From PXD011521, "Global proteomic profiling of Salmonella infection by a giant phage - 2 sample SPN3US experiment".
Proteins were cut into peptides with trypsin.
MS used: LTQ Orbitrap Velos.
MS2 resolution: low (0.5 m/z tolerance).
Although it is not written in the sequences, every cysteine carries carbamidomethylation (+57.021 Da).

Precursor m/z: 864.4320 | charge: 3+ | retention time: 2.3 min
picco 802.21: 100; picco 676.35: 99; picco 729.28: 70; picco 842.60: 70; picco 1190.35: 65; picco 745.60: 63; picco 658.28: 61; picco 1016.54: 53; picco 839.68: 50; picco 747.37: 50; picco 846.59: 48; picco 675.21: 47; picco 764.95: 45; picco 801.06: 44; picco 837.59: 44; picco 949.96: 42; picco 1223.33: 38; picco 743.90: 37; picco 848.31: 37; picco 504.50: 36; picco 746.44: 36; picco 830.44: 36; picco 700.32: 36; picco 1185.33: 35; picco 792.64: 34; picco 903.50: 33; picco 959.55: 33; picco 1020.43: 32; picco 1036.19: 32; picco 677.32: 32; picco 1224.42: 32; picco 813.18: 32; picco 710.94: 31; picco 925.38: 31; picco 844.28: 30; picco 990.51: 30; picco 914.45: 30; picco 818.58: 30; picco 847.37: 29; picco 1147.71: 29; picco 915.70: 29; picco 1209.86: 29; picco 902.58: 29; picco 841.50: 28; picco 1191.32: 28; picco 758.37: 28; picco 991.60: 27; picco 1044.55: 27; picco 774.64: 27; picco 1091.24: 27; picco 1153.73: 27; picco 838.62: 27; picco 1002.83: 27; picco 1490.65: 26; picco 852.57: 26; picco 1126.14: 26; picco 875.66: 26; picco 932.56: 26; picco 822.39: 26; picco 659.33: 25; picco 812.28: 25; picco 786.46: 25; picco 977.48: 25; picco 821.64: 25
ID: unknown
Measured neutral mass: 2590.274 Da